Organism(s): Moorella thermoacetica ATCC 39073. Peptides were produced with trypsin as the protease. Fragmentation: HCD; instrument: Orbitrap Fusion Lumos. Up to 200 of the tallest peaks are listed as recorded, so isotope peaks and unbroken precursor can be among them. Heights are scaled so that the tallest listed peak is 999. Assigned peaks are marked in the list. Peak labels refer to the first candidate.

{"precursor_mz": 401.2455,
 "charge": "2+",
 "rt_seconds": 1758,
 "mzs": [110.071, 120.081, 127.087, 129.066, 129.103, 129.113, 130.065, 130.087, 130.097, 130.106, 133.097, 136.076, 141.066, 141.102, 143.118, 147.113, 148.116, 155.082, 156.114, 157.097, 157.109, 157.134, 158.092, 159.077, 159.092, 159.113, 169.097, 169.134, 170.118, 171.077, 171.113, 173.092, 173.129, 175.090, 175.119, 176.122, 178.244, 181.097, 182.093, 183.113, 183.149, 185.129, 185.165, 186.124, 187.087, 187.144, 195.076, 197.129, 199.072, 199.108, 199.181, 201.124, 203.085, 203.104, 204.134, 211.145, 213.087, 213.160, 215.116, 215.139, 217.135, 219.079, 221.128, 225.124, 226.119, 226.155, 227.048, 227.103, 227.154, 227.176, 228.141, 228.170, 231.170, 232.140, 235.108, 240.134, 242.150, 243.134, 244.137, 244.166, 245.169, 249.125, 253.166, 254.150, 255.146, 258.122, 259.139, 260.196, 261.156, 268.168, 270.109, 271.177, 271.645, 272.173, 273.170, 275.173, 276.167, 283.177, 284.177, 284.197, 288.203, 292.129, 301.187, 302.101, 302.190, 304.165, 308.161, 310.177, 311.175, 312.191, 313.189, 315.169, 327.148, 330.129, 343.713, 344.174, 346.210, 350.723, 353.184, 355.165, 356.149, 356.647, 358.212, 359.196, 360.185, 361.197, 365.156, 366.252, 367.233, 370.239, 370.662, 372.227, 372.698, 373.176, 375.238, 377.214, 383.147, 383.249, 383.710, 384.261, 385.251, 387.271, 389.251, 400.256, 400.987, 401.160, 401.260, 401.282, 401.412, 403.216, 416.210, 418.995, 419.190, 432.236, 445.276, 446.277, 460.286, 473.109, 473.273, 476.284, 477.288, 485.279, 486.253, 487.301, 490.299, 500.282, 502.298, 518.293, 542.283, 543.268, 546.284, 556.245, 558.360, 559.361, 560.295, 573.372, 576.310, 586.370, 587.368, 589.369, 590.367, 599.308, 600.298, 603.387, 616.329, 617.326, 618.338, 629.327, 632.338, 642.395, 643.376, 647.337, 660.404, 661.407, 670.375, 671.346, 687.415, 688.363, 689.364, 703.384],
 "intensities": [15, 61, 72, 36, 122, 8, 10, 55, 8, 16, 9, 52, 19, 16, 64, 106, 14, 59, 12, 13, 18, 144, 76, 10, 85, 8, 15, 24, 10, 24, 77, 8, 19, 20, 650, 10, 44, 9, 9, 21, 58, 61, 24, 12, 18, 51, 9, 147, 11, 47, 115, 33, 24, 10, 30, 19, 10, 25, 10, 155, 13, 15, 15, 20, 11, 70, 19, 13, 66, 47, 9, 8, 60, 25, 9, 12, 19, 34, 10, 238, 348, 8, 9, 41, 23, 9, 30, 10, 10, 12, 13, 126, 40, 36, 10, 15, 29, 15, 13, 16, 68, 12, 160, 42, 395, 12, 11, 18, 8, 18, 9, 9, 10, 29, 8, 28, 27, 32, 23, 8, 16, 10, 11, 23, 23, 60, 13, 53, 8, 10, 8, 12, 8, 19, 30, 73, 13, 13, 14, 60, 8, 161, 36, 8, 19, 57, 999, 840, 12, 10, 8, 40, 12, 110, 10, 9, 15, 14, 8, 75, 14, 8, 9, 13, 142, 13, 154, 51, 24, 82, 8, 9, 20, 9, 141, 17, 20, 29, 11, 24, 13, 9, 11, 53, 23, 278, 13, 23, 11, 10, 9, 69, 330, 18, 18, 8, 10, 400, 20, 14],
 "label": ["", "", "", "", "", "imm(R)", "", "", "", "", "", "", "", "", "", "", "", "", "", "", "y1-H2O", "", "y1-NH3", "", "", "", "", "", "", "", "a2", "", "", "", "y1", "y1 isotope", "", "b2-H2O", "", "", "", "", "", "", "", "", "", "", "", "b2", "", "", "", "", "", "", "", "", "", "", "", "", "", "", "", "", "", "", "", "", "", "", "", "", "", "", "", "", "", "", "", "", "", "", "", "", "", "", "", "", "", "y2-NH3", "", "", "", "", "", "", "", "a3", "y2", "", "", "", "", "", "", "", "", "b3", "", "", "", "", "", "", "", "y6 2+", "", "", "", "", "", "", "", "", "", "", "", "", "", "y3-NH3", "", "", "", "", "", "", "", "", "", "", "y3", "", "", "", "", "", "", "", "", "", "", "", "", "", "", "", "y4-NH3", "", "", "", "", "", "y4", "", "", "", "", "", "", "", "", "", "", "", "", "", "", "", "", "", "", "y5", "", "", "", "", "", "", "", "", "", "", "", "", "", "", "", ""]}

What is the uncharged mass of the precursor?
Mass (neutral) 800.476 Da, computed as (m/z − 1.00728) × 2.

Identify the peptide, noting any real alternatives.
TPLTTIR - 0.98
Probable co-eluting peptide: LELVAAGK (2+, m/z 400.75): 147.113 [y1], 204.134 [y2], 243.134 [b2], 275.173 [y3], 346.210 [y4], 445.276 [y5], 558.360 [y6]